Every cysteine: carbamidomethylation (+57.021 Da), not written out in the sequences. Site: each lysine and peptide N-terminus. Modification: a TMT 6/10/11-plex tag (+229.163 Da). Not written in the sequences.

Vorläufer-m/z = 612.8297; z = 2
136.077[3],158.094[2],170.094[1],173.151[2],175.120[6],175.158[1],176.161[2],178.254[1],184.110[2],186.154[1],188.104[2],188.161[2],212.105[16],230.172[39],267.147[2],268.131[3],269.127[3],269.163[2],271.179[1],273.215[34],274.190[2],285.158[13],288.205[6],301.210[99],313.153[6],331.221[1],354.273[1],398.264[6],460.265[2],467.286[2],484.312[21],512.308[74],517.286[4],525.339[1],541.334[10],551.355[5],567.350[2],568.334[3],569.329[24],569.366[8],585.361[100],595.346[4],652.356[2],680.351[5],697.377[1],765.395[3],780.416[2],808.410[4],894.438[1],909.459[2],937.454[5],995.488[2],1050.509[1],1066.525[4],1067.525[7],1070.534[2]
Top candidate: TEGYQELR
Assignment confidence: 0.90
Monoisotopic mass: 1223.6349 Da; Precursor error: +8.1 ppm; Protein match: Formate dehydrogenase, alpha subunit (Dhaf_1398, B8FNS9); Residues: 462-469; Taxon: Desulfitobacterium hafniense; Neutral mass: 1223.645 Da
Annotation:
136.077[3] "immonium Y",158.094[2] "y1-NH3",170.094[1] "n/a",173.151[2] "n/a",175.120[6] "y1",175.158[1] "n/a",176.161[2] "n/a",178.254[1] "n/a",184.110[2] "n/a",186.154[1] "n/a",188.104[2] "n/a",188.161[2] "n/a",212.105[16] "n/a",230.172[39] "tag ion",267.147[2] "n/a",268.131[3] "n/a",269.127[3] "n/a",269.163[2] "n/a",271.179[1] "y2-NH3",273.215[34] "n/a",274.190[2] "n/a",285.158[13] "n/a",288.205[6] "y2",301.210[99] "n/a",313.153[6] "n/a",331.221[1] "b1",354.273[1] "n/a",398.264[6] "n/a",460.265[2] "b2",467.286[2] "n/a",484.312[21] "n/a",512.308[74] "n/a",517.286[4] "b3",525.339[1] "n/a",541.334[10] "n/a",551.355[5] "n/a",567.350[2] "n/a",568.334[3] "n/a",569.329[24] "n/a",569.366[8] "n/a",585.361[100] "n/a",595.346[4] "n/a",652.356[2] "a4",680.351[5] "b4",697.377[1] "n/a",765.395[3] "y6",780.416[2] "a5",808.410[4] "b5",894.438[1] "y7",909.459[2] "a6",937.454[5] "b6",995.488[2] "n/a",1050.509[1] "n/a",1066.525[4] "n/a",1067.525[7] "n/a",1070.534[2] "n/a"

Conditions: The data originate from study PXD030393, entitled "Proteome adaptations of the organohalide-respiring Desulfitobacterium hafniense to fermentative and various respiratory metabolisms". The sample comes from Desulfitobacterium hafniense DCB-2. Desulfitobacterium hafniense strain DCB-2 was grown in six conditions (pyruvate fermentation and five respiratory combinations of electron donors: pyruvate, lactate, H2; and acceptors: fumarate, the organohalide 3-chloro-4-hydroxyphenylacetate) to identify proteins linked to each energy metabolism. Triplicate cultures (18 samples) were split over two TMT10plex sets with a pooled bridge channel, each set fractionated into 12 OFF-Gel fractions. Conditions of this sample: strain: DCB-2; material: cells; extract: OFF-Gel peptide fraction; fraction: 01. Cleaved with trypsin. Note that the data were acquired on Orbitrap Fusion Lumos with HCD fragmentation.